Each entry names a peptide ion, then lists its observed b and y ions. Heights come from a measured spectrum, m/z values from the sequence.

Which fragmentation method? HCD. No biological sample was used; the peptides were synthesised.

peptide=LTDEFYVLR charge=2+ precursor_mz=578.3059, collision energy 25
<peaks>
<175.119, 71> = y1+
<215.139, 483> = b2+
<288.203, 103> = y2+
<330.166, 76> = b3+
<349.205, 8> = y5++
<387.271, 126> = y3+
<413.727, 4> = y6++
<459.209, 93> = b4+
<471.240, 11> = y7++
<521.764, 66> = y8++
<550.335, 348> = y4+
<606.277, 36> = b5+
<697.403, 364> = y5+
<769.340, 16> = b6+
<826.446, 215> = y6+
<868.409, 13> = b7+
<941.473, 999> = y7+
<981.493, 6> = b8+
<1042.520, 327> = y8+
</peaks>

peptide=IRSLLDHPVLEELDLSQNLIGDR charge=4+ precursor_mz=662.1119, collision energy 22
<peaks>
<175.119, 55> = y1+
<287.171, 15> = y5++
<290.146, 52> = y2+
<344.193, 29> = y6++
<347.167, 538> = y3+
<408.222, 115> = y7++
<418.243, 11> = b7++
<451.738, 145> = y8++
<460.251, 683> = y4+
<468.261, 8> = b12+++
<505.956, 36> = b13+++
<508.280, 64> = y9++
<516.303, 15> = b9++
<544.298, 108> = b14+++
<565.794, 10> = y10++
<572.846, 35> = b10++
<573.336, 235> = y5+
<581.993, 103> = b15+++
<611.004, 242> = b16+++
<637.367, 67> = b11++
<653.690, 26> = b17+++
<687.378, 404> = y6+
<691.704, 295> = b18+++
<698.420, 9> = b6+
<701.888, 256> = b12++
<729.399, 414> = b19+++
<758.430, 160> = b13++
<767.093, 47> = b20+++
<815.437, 185> = y7+
<815.944, 999> = b14++
<835.478, 29> = b7+
<872.486, 380> = b15++
<902.469, 167> = y8+
<916.002, 155> = b16++
<980.031, 72> = b17++
<1015.553, 24> = y9+
<1037.052, 122> = b18++
<1093.594, 47> = b19++
</peaks>

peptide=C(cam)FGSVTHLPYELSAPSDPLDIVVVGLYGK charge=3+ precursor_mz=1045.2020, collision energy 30
<peaks>
<147.113, 68> = y1+
<204.134, 181> = y2+
<308.106, 218> = b2+
<367.198, 299> = y3+
<500.239, 69> = b9++
<537.303, 539> = y5+
<636.372, 379> = y6+
<636.882, 105> = y12++
<646.292, 513> = b11++
<702.834, 61> = b12++
<735.440, 351> = y7+
<746.350, 74> = b13++
<786.438, 595> = y15++
<789.335, 238> = b7+
<821.956, 76> = y16++
<834.508, 387> = y8+
<902.419, 999> = b8+
<947.592, 286> = y9+
<1062.619, 189> = y10+
<1162.535, 110> = b10+
<1272.756, 740> = y12+
<1291.578, 232> = b11+
<1404.662, 94> = b12+
<1491.694, 74> = b13+
<1562.731, 245> = b14+
<1571.868, 638> = y15+
</peaks>

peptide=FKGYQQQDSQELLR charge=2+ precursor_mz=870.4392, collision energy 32
<peaks>
<175.119, 262> = y1+
<276.171, 332> = b2+
<288.203, 121> = y2+
<333.192, 128> = b3+
<401.287, 162> = y3+
<496.255, 78> = b4+
<530.330, 95> = y4+
<622.815, 12> = y10++
<624.314, 67> = b5+
<658.388, 64> = y5+
<670.299, 10> = b11++
<745.420, 520> = y6+
<752.373, 61> = b6+
<796.905, 472> = y13++
<860.447, 346> = y7+
<880.431, 38> = b7+
<988.506, 437> = y8+
<995.458, 96> = b8+
<1082.490, 23> = b9+
<1116.564, 549> = y9+
<1210.549, 55> = b10+
<1244.623, 394> = y10+
<1339.591, 17> = b11+
<1407.686, 180> = y11+
<1452.675, 20> = b12+
<1464.708, 999> = y12+
<1565.759, 22> = b13+
</peaks>

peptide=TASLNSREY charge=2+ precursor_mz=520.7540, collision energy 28
<peaks>
<173.092, 402> = b2+
<182.081, 34> = y1+
<260.124, 127> = b3+
<311.124, 7> = y2+
<334.654, 7> = y5++
<373.208, 16> = b4+
<391.196, 21> = y6++
<430.217, 13> = b8++
<434.712, 54> = y7++
<467.225, 28> = y3+
<470.230, 32> = y8++
<487.251, 8> = b5+
<554.257, 139> = y4+
<668.300, 520> = y5+
<730.384, 20> = b7+
<781.384, 222> = y6+
<859.427, 31> = b8+
<868.416, 999> = y7+
<939.453, 65> = y8+
</peaks>

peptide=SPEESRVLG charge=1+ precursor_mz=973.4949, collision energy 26
<peaks>
<531.325, 999> = y5+
<660.367, 684> = y6+
<686.310, 460> = b6+
<785.379, 153> = b7+
<789.410, 254> = y7+
<898.463, 463> = b8+
</peaks>

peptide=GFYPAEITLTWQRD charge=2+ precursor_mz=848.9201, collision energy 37
<peaks>
<134.045, 38> = y1+
<205.097, 142> = b2+
<290.146, 92> = y2+
<418.204, 114> = y3+
<604.284, 216> = y4+
<705.331, 549> = y5+
<818.416, 316> = y6+
<919.463, 948> = y7+
<1032.547, 583> = y8+
<1161.590, 391> = y9+
<1232.627, 500> = y10+
<1329.680, 999> = y11+
</peaks>

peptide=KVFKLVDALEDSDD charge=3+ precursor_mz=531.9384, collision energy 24
<peaks>
<134.045, 999> = y1+
<228.171, 51> = b2+
<249.072, 522> = y2+
<336.104, 54> = y3+
<358.247, 18> = b6++
<375.239, 69> = b3+
<415.760, 22> = b7++
<451.131, 23> = y4+
<451.279, 63> = b8++
<503.334, 44> = b4+
<507.821, 213> = b9++
<572.342, 336> = b10++
<580.173, 10> = y5+
<616.418, 54> = b5+
<629.856, 749> = b11++
<673.372, 291> = b12++
<715.487, 84> = b6+
<730.885, 974> = b13++
<830.513, 64> = b7+
<901.551, 74> = b8+
<1014.635, 94> = b9+
<1143.677, 21> = b10+
</peaks>

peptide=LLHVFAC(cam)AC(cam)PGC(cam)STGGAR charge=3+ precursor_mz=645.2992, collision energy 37
<peaks>
<175.119, 502> = y1+
<227.175, 57> = b2+
<360.199, 157> = y4+
<364.234, 327> = b3+
<431.695, 190> = y9++
<461.247, 125> = y5+
<463.303, 161> = b4+
<548.279, 256> = y6+
<610.371, 97> = b5+
<681.408, 148> = b6+
<708.309, 219> = y7+
<765.331, 364> = y8+
<841.439, 161> = b7+
<862.384, 999> = y9+
<912.476, 95> = b8+
<1072.507, 50> = b9+
</peaks>

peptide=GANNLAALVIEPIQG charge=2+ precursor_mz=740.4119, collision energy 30
<peaks>
<204.098, 632> = y2+
<317.182, 73> = y3+
<414.235, 999> = y4+
<470.236, 178> = b5+
<541.273, 82> = b6+
<543.277, 200> = y5+
<612.310, 146> = b7+
<725.394, 226> = b8+
<755.430, 98> = y7+
<824.462, 226> = b9+
<1066.589, 129> = b11+
</peaks>